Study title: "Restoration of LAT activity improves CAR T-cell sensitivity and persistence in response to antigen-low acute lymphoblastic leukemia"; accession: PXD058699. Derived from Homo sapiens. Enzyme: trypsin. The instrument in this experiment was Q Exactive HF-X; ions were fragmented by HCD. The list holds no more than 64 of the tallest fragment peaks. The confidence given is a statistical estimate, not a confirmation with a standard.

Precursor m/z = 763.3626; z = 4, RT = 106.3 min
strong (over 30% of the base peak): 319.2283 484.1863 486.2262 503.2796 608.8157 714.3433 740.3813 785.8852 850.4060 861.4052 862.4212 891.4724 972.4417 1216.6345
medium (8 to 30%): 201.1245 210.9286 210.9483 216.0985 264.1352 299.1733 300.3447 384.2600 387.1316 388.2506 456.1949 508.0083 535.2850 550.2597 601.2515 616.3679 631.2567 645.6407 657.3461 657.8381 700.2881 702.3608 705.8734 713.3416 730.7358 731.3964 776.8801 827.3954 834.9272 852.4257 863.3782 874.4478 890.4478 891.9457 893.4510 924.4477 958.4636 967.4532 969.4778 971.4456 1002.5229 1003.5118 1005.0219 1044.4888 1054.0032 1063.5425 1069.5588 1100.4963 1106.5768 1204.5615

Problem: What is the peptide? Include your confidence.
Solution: DK[+4.0251]ENTGVLHAFPPC[+57.0215]EFSQQFLDS[+79.9663]PAK[+4.0251]
Confidence: high
Also possible: n/a

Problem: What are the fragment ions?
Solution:
- 319.23: y3
- 486.23: y4
- 601.25: y5
- 714.34: y6
- 861.41: y7
- 1204.56: y10
- 1069.56: b10
- 535.29: b10 2+
- 1216.63: b11
- 608.82: b11 2+
- 657.35: b12 2+
- 705.87: b13 2+
- 785.89: b14 2+
- 850.41: b15 2+
- 967.45: b17 2+
- 388.25: y4-H3PO4
- 503.28: y5-H3PO4
- 616.37: y6-H3PO4
- 891.47: y8-H3PO4
- 971.45: y8-H2O
- 972.44: y8-NH3
- 1100.50: y9-NH3
- 550.26: y9-H2O 2+
- 1106.58: y10-H3PO4
- 776.88: b14-H2O 2+
- 958.46: b17-H2O 2+
- 216.10: internal NT
- 387.13: internal PC[+57.0215]E
- 484.19: internal PPC[+57.0215]E
- 631.26: internal PPC[+57.0215]EF

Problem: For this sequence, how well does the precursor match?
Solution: Computed m/z 763.3606, giving +2.6 ppm error.